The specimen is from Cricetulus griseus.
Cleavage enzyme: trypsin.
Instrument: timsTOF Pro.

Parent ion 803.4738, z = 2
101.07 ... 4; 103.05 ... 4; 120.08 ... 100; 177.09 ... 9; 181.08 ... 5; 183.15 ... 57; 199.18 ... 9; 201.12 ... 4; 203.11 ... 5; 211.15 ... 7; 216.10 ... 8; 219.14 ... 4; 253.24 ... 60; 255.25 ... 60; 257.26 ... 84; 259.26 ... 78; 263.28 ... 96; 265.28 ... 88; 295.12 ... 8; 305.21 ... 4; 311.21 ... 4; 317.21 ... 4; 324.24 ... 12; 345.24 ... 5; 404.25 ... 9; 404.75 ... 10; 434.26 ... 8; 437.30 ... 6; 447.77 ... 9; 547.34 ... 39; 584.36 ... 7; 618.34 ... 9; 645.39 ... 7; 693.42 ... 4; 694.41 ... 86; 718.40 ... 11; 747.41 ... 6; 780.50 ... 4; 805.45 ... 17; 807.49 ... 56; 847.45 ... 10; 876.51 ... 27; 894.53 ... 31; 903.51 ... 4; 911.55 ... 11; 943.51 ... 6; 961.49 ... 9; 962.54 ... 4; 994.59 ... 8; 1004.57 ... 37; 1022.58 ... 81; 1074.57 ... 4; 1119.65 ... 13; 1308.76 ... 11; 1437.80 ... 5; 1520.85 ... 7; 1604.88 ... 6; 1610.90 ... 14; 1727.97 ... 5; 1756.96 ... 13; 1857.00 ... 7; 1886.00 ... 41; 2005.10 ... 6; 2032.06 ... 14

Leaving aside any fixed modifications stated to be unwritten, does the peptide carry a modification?
Yes: a TMTpro tag on the N-terminus.

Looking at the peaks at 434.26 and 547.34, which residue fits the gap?
The gap equals 113.08 and corresponds to leucine or isoleucine (L/I), which has a residue mass of 113.08.

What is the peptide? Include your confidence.
  (+304.21)-EIFLSQPILLE: 99%

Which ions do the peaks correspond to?
584.36 y5; 434.26 b1 +(+304.21)-E; 547.34 b2 +I; 694.41 b3 +F; 807.49 b4 +L; 894.53 b5 +S; 1022.58 b6 +Q; 1119.65 b7 +P; 876.51 b5-H2O; 1004.57 b6-H2O; 101.07 immonium Q; 120.08 immonium F

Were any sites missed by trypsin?
None were missed.

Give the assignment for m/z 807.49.
m/z 807.49 is identified as b4, representing the first 4 residues (EIFL), charge 1+.

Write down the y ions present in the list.
y5.

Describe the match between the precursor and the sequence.
The mass error is -1.2 ppm, as the calculated m/z is 803.4748.